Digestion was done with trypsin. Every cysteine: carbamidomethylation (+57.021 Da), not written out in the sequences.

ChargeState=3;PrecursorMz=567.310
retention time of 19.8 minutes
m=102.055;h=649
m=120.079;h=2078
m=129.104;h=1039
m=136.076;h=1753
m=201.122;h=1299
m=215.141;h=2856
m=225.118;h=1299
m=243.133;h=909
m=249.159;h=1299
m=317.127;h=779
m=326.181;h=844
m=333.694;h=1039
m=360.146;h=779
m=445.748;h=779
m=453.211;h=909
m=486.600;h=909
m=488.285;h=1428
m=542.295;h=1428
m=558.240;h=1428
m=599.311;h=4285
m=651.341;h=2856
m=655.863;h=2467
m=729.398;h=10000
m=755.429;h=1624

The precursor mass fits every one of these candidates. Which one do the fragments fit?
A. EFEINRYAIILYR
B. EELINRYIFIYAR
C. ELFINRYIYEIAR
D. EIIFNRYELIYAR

ELFINRYIYEIAR, choice C.

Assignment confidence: 99%
Assigned peaks: 102.055 -> a1; 120.079 -> Imm-F; 136.076 -> Imm-Y; 215.141 -> a2; 243.133 -> b2; 326.181 -> y5^2; 486.600 -> y11^3; 488.285 -> y4; 542.295 -> y8^2; 599.311 -> y9^2; 651.341 -> y5; 655.863 -> y10^2; 729.398 -> y11^2; 755.429 -> b6-H2O